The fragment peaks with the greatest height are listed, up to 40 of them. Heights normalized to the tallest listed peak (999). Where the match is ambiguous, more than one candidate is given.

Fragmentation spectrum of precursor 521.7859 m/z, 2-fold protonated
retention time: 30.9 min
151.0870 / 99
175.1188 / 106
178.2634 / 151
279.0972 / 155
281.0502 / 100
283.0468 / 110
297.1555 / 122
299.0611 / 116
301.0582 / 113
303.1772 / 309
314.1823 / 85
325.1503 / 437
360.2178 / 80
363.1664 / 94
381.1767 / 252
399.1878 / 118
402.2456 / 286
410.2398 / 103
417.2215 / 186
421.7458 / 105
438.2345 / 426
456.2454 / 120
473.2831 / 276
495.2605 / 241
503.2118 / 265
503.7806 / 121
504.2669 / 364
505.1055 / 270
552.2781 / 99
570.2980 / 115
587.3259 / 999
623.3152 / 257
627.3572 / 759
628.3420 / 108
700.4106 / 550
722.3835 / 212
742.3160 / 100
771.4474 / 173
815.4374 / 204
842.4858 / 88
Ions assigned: y1 +R 175.1188, y2 +Q 303.1772, y3 +V 402.2456, y4 +A 473.2831, y5 +N 587.3259, y6 +L 700.4106, y7 +A 771.4474, y8 +A 842.4858, y8^2+ 421.7458, b5 456.2454, b4-H2O 325.1503, b5-H2O 438.2345, b6-H2O 552.2781, b7-H2O 623.3152, b8-H2O 722.3835
Likeliest peptide: EAAALNAVQR
Est. probability: 0.99
Formula: C43H75N15O15; Intensity explained: 50%; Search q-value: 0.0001; Neutral mass: 1041.557 Da

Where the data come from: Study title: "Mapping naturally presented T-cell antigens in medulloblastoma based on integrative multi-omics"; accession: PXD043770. The sample was sourced from Homo sapiens. The sample: material: brain tumor tissue; clinical group: medulloblastoma; extract: HLA class I immunoprecipitation (W6/32). Digestion: none; peptides measured without protease treatment. Fragment spectra were generated by CID and measured on Orbitrap Fusion Lumos.